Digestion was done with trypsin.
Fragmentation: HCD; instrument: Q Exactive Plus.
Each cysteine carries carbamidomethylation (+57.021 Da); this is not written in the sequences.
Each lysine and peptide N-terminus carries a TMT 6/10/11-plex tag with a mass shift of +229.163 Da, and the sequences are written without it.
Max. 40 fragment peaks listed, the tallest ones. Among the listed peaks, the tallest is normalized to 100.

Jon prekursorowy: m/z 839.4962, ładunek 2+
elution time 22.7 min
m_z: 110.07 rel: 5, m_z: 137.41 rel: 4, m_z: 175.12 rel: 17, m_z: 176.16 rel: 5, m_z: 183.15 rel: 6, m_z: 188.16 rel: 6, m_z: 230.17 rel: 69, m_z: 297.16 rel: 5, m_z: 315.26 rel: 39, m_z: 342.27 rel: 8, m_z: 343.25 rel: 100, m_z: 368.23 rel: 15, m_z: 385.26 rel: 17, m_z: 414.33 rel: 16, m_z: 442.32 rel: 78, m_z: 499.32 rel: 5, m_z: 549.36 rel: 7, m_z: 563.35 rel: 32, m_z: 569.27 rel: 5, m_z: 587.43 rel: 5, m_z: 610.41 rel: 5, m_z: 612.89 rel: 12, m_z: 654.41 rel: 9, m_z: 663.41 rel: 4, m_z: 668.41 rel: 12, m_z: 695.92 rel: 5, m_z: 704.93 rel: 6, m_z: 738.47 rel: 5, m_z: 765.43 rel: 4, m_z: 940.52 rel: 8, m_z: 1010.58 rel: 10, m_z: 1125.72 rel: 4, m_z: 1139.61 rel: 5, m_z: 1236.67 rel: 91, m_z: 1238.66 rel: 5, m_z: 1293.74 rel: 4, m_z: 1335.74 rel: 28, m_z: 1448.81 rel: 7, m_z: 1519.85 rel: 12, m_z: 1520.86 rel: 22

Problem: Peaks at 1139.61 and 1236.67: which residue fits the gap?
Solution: Subtraction gives 97.06, which matches the residue mass of proline (P) (97.05).

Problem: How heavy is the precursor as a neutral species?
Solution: Using (m/z − 1.00728) × 2, the mass is 1676.978 Da.

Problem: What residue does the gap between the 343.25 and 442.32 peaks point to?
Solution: Subtraction gives 99.07, which matches the residue mass of valine (V) (99.07).

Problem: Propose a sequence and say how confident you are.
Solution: IVPAQTGNPSVPIR - almost certain

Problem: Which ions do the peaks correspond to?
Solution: y1 175.12; cleaved tag 230.17; internal PAQ 297.16; a1 315.26; b1 343.25; y3-NH3 368.23; y3 385.26; a2 414.33; b2 442.32; internal PAQTGN 569.27; b4 610.41; y6 668.41; b5 738.47; y7-NH3 765.43; y9 940.52; b8 1010.58; y11 1139.61; y12 1236.67; b11 1293.74; y13 1335.74

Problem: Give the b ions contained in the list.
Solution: b1, b2, b4, b5, b8 and b11.